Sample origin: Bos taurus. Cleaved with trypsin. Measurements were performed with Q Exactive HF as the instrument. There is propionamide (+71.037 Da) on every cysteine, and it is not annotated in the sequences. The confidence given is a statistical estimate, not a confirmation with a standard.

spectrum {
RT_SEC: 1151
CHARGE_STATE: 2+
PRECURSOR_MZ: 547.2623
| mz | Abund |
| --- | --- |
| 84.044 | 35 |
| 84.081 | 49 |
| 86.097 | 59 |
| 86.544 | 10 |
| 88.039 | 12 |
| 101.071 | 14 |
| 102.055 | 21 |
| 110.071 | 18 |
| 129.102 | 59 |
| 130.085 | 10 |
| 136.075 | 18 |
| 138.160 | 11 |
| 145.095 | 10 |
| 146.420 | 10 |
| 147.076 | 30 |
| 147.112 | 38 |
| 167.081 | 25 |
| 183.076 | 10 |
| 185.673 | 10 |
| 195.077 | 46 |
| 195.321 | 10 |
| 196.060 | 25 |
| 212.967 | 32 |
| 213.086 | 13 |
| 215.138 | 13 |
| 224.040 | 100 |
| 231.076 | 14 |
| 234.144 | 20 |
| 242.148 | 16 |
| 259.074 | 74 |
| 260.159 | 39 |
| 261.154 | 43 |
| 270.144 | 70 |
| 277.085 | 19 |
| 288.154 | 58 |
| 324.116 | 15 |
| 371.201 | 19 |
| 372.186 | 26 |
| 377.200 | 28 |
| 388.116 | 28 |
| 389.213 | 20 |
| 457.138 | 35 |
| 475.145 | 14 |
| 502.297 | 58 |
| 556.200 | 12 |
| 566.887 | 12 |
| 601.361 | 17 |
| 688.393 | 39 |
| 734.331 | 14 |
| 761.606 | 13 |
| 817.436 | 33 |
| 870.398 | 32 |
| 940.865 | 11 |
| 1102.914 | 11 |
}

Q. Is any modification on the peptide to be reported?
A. Yes: oxidation on M2.

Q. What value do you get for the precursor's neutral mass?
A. The neutral mass is 1092.510 Da, from (m/z − 1.00728) × 2.

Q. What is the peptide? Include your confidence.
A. EM[Oxidation]ESVLQNK
Confidence in the match: 0.99

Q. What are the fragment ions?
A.
84.04	imm(E-H2O)
84.08	imm(K-NH3)
86.10	imm(L/I)
101.07	imm(Q)
102.06	a1
129.10	y1-H2O
130.09	y1-NH3
147.11	y1
213.09	b2-CH4SO
259.07	b2-H2O
261.15	y2
277.09	b2
371.20	y3-H2O
372.19	y3-NH3
388.12	b3-H2O
389.21	y3
475.15	b4-H2O
502.30	y4
601.36	y5
688.39	y6
817.44	y7

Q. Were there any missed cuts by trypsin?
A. No missed cleavages.

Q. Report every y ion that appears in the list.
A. y1, y2, y3, y4, y5, y6 and y7.